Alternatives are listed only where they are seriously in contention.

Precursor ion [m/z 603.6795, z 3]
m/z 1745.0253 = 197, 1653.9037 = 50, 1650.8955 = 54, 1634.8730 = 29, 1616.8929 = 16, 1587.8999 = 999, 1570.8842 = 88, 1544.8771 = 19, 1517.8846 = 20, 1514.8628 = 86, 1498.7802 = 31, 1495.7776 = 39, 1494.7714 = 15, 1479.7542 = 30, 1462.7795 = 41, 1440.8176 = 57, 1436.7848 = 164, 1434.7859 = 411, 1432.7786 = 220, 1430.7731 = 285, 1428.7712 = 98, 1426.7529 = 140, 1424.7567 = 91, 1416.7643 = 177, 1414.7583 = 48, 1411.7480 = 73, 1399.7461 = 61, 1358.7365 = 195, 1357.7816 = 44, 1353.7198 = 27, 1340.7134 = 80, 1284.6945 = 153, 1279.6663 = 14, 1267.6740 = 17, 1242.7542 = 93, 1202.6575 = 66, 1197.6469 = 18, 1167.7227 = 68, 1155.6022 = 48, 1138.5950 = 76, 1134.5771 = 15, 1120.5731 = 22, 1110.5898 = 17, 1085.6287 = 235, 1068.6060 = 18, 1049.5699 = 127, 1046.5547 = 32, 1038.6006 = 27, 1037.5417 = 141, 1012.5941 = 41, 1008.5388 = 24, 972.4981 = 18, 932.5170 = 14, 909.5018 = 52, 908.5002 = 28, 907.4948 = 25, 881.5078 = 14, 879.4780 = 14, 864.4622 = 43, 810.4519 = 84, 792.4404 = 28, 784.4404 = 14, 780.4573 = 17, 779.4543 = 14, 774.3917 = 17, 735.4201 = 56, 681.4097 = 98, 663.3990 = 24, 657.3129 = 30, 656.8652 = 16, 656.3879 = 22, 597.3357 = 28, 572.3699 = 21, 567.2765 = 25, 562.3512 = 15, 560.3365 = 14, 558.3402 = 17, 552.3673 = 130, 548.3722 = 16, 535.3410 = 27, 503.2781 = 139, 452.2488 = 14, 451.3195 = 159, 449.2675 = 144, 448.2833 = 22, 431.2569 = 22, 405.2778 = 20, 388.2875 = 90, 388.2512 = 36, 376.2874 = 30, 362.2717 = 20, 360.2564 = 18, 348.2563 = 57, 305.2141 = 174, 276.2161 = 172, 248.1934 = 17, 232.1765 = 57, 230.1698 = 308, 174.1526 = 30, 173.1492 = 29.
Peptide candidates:
1) [TMTpro]-M[Oxidation]DK[TMTpro]EETK[TMTpro] (probable, 90%)
PTMs: a TMTpro tag on the N-terminus, oxidation on M1, a TMTpro tag on K3 and a TMTpro tag on K7
Calculated monoisotopic mass: 1808.0171 Da
Backbone bonds with an ion: 6 of 6
Precursor neutral mass: 1808.017 Da
Order taken from the database: none
Interpreted peaks:
305.2141  cleaved tag
451.3195  y1
503.2781  b2-CH4SO
552.3673  y2
681.4097  y3
1242.7542  y5
810.4519  y4
1357.7816  y6
792.4404  y4-H2O
535.3410  y2-NH3
567.2765  b2
663.3990  y3-H2O
452.2488  b1

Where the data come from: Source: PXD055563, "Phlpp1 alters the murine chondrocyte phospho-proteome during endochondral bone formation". The sample was obtained from Mus musculus. Experimental condition: material: chondrocytes; extract: total protein (unenriched); fraction: 01. The digestion used trypsin. Spectra were acquired on Orbitrap Fusion Lumos.